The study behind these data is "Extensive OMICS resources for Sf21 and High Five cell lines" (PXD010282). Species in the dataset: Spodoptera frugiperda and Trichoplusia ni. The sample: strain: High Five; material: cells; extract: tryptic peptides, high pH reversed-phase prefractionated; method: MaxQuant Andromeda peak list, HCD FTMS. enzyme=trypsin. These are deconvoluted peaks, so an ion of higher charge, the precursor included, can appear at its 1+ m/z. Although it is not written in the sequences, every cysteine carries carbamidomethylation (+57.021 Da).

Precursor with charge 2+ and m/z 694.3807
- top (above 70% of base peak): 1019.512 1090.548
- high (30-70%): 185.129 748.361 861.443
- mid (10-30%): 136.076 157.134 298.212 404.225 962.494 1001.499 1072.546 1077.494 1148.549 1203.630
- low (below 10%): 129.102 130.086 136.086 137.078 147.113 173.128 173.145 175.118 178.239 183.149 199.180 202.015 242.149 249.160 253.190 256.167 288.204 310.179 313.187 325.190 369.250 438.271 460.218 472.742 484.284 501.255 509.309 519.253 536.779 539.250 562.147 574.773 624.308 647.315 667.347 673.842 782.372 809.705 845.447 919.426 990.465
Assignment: ALLAGTLTQDQTR
Reliability: very high, 99%
PTMs: none
Elemental formula: C58H102N18O21
Error: +0.1 ppm
Intensity explained: 77%
Cleavages seen: 10 of 12
Marked peaks:
ion	m/z
a2	157.134
y1	175.118
b2	185.129
int(LAG)	242.149
b3	298.212
b4	369.250
y3	404.225
y8-H2O++	472.742
y9-H2O++	501.255
b6-H2O	509.309
y4	519.253
y5	647.315
y6	748.361
y7	861.443
y8	962.494
y9-H2O	1001.499
y9	1019.512
y10-H2O	1072.546
y10	1090.548
y11	1203.630